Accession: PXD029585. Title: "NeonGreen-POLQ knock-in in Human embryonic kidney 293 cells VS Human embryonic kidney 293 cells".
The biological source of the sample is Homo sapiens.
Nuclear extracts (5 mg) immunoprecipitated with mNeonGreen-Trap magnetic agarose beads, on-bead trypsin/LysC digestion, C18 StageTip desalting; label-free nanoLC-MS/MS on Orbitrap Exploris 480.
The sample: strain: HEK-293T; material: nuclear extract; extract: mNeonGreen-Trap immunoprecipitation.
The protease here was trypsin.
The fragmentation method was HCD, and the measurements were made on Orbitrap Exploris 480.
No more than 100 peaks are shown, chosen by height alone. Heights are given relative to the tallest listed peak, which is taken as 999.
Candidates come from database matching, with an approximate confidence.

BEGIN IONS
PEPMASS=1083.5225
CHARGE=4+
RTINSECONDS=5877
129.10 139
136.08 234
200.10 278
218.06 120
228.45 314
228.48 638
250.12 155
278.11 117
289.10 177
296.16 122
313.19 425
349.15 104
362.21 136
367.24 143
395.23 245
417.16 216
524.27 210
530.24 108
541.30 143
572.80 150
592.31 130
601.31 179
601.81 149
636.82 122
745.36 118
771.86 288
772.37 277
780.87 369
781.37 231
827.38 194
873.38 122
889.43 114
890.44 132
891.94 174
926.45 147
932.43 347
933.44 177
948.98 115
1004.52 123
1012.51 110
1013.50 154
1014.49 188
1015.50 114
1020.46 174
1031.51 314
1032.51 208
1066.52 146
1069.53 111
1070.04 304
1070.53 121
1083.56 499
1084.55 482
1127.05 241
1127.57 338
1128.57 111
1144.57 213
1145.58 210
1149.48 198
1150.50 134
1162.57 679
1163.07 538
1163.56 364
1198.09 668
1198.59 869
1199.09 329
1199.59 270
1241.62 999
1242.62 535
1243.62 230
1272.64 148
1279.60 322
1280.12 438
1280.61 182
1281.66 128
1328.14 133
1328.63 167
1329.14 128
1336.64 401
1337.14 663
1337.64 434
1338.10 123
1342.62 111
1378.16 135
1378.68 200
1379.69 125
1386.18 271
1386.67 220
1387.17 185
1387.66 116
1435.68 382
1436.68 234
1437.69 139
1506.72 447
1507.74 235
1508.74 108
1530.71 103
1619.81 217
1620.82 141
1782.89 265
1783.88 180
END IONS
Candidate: QALVEFEDVLGACNAVNYAADNQIYIAGHPAFVNYSTSQK [99%]
Cleavages seen: 24 of 39
Source protein: Heterogeneous nuclear ribonucleoprotein L (HNRNPL, P14866)
Measured neutral mass: 4330.061 Da
Stretches of unproven order: Q1-A2, V4-E5, F6-D8, G11-A12, C13-A15, Q23-I24, P30-F32, N34-T37, S38-K40
Peak assignments: 1241.62: y11 | 1198.59: y22^2+ iso1 | 1162.57: y21^2+ | 1198.09: y22^2+ | 1337.14: y24^2+ iso1 | 1163.07: y21^2+ iso1 | 1242.62: y11 iso1 | 1506.72: y14 | 1337.64: y24^2+ iso2 | 313.19: b3 | 1336.64: y24^2+ | 1435.68: y13 | 1163.56: y21^2+ iso2 | 932.43: b8 | 1199.09: y22^2+ iso2 | 1279.60: y23^2+ | 1031.51: b9 | 200.10: b2 | 1386.18: y25^2+ | 1199.59: y22^2+ iso3 | 1782.89: y16 | 395.23: b4-NH3 | 1127.05: y20^2+ | 1436.68: y13 iso1 | 136.08: Y immonium | 1243.62: y11 iso2 | 1386.67: y25^2+ iso1 | 1619.81: y15 | 1144.57: b10 | 524.27: b5-NH3 | 1145.58: b10 iso1 | 1378.68: y12 | 827.38: y7 | 1014.49: b9-NH3 | 1387.17: y25^2+ iso2 | 1783.88: y16 iso1 | 289.10: internal-ACN | 933.44: b8 iso1 | 891.94: y16^2+ | 1020.46: y28^3+ | 250.12: internal-NY-CO | 1013.50: b9-H2O | 1272.64: b12 | 926.45: y8 | 541.30: b5 | 1620.82: y15 iso1 | 129.10: y1-H2O | 1437.69: y13 iso2 | 362.21: y3 | 1328.14: y24-NH3^2+ | 1379.69: y12 iso1 | 296.16: b3-NH3 | 218.06: internal-CN | 745.36: y14-NH3^2+ | 278.11: internal-NY | 1069.53: y19^2+ | 1012.51: y18^2+ | 349.15: internal-NYA